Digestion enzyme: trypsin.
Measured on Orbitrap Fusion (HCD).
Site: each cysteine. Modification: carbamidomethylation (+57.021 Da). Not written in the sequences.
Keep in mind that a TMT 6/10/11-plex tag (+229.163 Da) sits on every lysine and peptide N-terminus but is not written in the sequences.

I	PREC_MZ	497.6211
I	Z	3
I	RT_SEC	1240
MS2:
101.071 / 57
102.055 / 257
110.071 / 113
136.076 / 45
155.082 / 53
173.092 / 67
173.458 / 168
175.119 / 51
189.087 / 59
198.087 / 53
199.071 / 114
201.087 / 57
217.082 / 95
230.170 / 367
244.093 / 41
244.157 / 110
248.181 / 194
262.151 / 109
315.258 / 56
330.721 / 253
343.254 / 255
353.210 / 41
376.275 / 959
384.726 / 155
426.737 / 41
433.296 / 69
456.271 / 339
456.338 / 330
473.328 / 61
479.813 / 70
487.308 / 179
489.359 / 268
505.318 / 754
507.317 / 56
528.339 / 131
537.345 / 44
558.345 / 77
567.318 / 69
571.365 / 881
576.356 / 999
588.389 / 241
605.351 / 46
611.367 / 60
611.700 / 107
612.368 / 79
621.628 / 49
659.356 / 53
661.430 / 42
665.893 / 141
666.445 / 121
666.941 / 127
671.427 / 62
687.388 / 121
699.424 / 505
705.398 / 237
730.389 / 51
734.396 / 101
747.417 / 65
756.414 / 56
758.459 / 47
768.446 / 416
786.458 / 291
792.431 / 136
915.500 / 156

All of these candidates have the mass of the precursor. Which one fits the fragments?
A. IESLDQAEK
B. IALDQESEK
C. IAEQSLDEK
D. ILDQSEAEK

The peptide is ILDQSEAEK (D). Per candidate, the matched b and y ions number 5 for A, 3 for B, 3 for C and 11 for D.

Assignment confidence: 99%
Fragment matches:
- imm Q, 101.071
- imm E, 102.055
- EA-CO internal, 173.092
- SE-CO internal, 189.087
- SE-H2O internal, 199.071
- EA internal, 201.087
- SE internal, 217.082
- whole tag, 230.170
- DQ internal, 244.093
- y2-H2O^2, 244.157
- a1, 315.258
- b1, 343.254
- y1, 376.275
- b2, 456.338
- y2-H2O, 487.308
- y2, 505.318
- y3-H2O, 558.345
- b3, 571.365
- y3, 576.356
- a4, 671.427
- y4-H2O, 687.388
- b4, 699.424
- y4, 705.398
- a5, 758.459
- b5-H2O, 768.446
- b5, 786.458
- y5, 792.431
- b6, 915.500